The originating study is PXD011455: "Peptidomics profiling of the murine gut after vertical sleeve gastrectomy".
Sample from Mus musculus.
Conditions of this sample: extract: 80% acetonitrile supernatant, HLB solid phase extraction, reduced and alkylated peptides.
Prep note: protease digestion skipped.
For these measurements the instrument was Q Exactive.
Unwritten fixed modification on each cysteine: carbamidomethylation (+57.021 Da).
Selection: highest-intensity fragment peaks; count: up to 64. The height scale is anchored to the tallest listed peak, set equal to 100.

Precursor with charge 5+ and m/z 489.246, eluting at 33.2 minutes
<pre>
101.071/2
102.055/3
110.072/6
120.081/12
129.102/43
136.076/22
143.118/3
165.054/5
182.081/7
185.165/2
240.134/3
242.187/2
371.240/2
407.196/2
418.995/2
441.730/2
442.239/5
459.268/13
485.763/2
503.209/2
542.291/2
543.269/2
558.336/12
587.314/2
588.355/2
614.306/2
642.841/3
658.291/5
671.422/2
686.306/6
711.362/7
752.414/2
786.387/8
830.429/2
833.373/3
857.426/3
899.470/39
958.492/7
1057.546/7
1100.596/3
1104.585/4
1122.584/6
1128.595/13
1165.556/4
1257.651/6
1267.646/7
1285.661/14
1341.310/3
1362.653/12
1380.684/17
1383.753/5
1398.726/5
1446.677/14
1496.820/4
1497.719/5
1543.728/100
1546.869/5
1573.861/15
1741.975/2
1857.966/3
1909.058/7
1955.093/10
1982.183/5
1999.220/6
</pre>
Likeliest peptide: LKNHKYDPGQKYHFGKFGDY
P(correct): 90%
Mods: none; Elemental formula: C115H160N30O30; Theoretical neutral mass: 2441.1917 Da; Explained intensity: 41%; Protein: Gastricsin (Pgc, Q9D7R7); Location: 43-62
Fragment assignments: 1543.73 (y13), 899.47 (b7), 136.08 (immonium Y), 1446.68 (y12), 120.08 (immonium F), 182.08 (y1), 686.31 (y6), 110.07 (immonium H), 833.37 (y7), 441.73 (b7-NH3++), 101.07 (immonium Q), 543.27 (internal NHKY), 242.19 (b2)